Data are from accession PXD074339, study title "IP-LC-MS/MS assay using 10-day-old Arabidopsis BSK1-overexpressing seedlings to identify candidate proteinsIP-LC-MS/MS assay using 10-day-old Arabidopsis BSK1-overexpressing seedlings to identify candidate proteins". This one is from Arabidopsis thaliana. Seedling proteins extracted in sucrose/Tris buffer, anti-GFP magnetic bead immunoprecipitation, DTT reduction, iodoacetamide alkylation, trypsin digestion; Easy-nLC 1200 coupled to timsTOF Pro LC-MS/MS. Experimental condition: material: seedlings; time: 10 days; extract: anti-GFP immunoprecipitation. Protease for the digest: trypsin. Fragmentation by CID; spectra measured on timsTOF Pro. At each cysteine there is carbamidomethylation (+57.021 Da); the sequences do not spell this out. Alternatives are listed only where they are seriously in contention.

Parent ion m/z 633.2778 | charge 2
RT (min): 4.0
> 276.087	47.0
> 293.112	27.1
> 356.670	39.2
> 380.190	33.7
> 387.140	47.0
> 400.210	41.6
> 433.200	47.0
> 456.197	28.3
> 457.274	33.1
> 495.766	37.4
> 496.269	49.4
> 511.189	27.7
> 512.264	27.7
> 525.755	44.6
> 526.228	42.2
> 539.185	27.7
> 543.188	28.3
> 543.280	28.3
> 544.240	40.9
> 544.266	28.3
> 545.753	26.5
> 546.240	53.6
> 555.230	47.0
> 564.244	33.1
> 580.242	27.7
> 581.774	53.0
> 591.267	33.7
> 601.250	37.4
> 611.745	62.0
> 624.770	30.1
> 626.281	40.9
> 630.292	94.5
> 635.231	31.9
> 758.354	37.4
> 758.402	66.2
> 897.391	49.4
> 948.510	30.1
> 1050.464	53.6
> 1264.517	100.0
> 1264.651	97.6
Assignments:
mz,ion
526.228,y5-NH3
624.770,parent-NH3(2+)
630.292,y6
758.354,y7
1050.464,y9
Suggested sequence: SQYEQSGSSHR
Confidence: high
Modified residues: none
Formula: C50H76N18O21
Precursor mass error: -1.7 ppm
Explained intensity: 15%
Cleavages seen: 3 of 10
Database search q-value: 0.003
Measured neutral mass: 1264.541 Da
Order taken from the database: S1-Q2, Y3-E4, S6-R11